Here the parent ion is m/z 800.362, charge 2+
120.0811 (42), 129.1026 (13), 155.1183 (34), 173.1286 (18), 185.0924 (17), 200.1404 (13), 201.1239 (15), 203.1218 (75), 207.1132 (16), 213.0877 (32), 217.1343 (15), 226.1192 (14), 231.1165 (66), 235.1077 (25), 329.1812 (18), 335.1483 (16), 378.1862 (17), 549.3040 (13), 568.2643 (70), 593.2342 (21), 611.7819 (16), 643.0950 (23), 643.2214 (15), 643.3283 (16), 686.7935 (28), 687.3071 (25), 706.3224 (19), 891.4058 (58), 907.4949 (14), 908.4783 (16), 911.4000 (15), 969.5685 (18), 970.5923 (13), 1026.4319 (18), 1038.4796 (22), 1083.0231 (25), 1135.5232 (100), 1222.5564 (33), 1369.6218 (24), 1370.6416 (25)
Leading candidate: VMFSPFGQIEEC(cam)R, fairly high
Modified residues: carbamidomethylation on C12
Calculated mass: 1598.7221 Da
Intensity explained: 59%
Bonds covered: 8 of 12
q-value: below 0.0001
Protein match: CUGBP Elav-like family member 2 (Celf2, Q9Z0H4)
Position in protein: 150-162
Observed mass: 1598.709 Da
Residues the ladder does not order: V1-M2, G7-Q8, C12-R13
Peak labels:
1135.5232,y9
203.1218,a2
568.2643,y9^2
231.1165,b2
891.4058,y7
120.0811,Imm-F
1222.5564,y10
235.1077,internal-FS
1369.6218,y11
1038.4796,y8
593.2342,y4
706.3224,y5
378.1862,b3
185.0924,internal-SP
207.1132,internal-FS-28
611.7819,y10^2
335.1483,y2

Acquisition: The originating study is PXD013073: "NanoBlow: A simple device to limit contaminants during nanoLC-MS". Sample from Mus musculus. Experimental condition: material: brain tryptic digest; dose: 100 ng peptide injected. The proteins had been digested by trypsin. MS instrument: Q Exactive | fragmentation: HCD.